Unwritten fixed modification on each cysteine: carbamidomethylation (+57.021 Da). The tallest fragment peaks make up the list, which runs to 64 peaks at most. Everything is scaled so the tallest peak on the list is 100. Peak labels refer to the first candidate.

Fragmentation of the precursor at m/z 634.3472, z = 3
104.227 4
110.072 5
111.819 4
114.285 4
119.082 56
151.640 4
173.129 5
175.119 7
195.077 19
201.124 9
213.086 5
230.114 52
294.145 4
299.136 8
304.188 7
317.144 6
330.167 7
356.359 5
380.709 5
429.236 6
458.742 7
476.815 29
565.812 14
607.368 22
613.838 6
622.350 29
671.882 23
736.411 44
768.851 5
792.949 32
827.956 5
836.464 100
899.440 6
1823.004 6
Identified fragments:
- 110.072: imm. H
- 173.129: internal SI-CO
- 175.119: y1
- 201.124: internal SI
- 213.086: b2-NH3
- 230.114: b2
- 299.136: b3-H2O
- 304.188: y4 2+
- 317.144: b3
- 330.167: internal SIE
- 429.236: internal SIEV
- 458.742: y7 2+
- 565.812: y9 2+
- 607.368: y4
- 613.838: y10-NH3 2+
- 622.350: y10 2+
- 671.882: y11 2+
- 736.411: y12 2+
- 792.949: y13 2+
- 827.956: y14-NH3 2+
- 836.464: y14 2+
- 899.440: y7-NH3
Candidate: TQSIEVLTLHGDIRYR
Confidence: 99%
Modifications: none | Formula: C83H137N25O26 | Calculated monoisotopic mass: 1900.0167 Da | Precursor mass error: +1.6 ppm | Explained intensity: 74% | Backbone bonds with an ion: 9 of 15 | Protein: Low-density lipoprotein receptor-related protein 2 (LRP2, P98164) | Residues the ladder does not order: T1-Q2, T8-L9, H10-D12, I13-Y15

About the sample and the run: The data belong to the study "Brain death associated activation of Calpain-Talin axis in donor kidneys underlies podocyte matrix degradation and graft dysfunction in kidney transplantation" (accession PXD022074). Source organism: Homo sapiens. Experimental condition: run type: fraction series; material: kidney cortex biopsy, pooled; fraction: gel slice 01. Proteolytic enzyme: trypsin. The instrument used was Q Exactive HF.